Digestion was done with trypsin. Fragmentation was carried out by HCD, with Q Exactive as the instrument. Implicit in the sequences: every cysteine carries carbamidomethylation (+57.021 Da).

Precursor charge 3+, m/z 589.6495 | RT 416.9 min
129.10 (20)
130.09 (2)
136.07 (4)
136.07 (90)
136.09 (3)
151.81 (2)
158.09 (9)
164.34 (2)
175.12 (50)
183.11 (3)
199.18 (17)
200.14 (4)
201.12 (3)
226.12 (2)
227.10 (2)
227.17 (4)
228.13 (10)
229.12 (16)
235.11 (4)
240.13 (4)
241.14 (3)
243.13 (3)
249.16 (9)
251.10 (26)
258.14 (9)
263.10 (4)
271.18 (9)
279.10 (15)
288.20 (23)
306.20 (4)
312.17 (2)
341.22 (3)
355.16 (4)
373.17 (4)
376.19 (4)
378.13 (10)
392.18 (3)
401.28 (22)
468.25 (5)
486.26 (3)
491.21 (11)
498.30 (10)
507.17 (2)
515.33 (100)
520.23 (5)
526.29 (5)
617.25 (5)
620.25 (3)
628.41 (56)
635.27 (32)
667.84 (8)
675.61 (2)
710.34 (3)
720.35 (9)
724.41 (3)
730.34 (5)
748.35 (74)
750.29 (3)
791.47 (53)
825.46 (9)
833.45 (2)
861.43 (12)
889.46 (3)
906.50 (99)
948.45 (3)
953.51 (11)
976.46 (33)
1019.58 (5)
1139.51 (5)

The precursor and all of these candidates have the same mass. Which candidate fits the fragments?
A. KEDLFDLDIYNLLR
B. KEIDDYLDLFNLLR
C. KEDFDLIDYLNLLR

The peptide is KEDFDLIDYLNLLR (C). Matching b and y ions: 13 for A, 6 for B and 16 for C.

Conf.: firm
Annotated peaks: Imm-Y = 136.07; y1-17 = 158.09; y1 = 175.12; internal LI-28 = 199.18; internal LN-28 = 200.14; internal DL-28 = 201.12; internal LI = 227.17; internal LN = 228.13; internal DL = 229.12; internal DF-28 = 235.11; b2-18 = 240.13; internal DY-28 = 251.10; b2 = 258.14; internal DF = 263.10; y2-17 = 271.18; internal DY = 279.10; y2 = 288.20; internal LNL = 341.22; b3-18 = 355.16; b3 = 373.17; internal FDL = 376.19; internal DFD = 378.13; y3 = 401.28; internal DFDL = 491.21; y4-17 = 498.30; internal EDFD = 507.17; y4 = 515.33; b4 = 520.23; b5-18 = 617.25; y5 = 628.41; b5 = 635.27; a6 = 720.35; b6-18 = 730.34; b6 = 748.35; y6 = 791.47; b7 = 861.43; y7 = 906.50; b8 = 976.46; y8 = 1019.58; b9 = 1139.51